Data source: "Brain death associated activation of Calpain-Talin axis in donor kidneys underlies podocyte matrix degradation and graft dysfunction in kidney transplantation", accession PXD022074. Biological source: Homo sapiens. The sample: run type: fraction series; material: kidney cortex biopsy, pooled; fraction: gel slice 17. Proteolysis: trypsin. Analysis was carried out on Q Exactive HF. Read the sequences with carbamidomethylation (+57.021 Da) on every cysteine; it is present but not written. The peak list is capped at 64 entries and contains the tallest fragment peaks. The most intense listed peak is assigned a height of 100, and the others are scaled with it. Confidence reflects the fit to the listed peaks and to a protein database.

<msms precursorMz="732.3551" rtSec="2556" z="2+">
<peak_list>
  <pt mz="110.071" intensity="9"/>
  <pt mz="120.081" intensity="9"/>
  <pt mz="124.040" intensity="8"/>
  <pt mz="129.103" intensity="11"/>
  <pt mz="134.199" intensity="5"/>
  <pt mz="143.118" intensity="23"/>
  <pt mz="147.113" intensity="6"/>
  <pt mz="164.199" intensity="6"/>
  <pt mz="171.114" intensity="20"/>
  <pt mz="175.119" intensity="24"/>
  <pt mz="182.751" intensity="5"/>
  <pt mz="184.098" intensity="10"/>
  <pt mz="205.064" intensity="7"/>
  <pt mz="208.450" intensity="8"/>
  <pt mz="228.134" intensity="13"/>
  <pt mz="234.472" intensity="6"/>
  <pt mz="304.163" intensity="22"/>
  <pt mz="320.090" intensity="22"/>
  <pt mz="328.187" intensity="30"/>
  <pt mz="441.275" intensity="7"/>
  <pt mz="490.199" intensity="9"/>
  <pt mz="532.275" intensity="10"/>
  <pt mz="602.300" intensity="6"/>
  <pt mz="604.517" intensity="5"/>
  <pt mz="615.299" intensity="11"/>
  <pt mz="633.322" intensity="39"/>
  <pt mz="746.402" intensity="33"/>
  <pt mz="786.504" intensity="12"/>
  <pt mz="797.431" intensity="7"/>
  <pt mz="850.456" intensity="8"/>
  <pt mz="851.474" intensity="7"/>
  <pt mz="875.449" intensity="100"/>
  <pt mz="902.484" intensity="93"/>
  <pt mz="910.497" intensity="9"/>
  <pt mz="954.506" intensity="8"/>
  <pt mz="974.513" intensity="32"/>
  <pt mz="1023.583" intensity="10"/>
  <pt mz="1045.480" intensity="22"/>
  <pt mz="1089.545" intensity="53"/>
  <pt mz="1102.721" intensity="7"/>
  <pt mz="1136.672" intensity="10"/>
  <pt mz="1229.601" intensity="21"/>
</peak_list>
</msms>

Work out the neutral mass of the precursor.
Neutral mass: 1462.696 Da; formula: (m/z − 1.00728) × 2.

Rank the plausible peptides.
  VAGM(+15.99)DVELTVEER	99%

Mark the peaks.
143.118 a2, 171.114 b2, 175.119 y1, 205.064 internal GM(+15.99), 228.134 b3, 304.163 y2, 320.090 internal GM(+15.99)D, 490.199 b5, 532.275 y4, 633.322 y5, 746.402 y6, 875.449 y7, 974.513 y8, 1089.545 y9, 1229.601 y11-CH4SO

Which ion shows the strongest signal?
What appears at m/z 875.449 is y7, namely the last 7 residues (ELTVEER), charge 1+.

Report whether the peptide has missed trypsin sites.
Zero missed sites.

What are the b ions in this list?
b2, b3 and b5.

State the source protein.
14-3-3 protein epsilon (YWHAE, P62258), residues 30 to 42.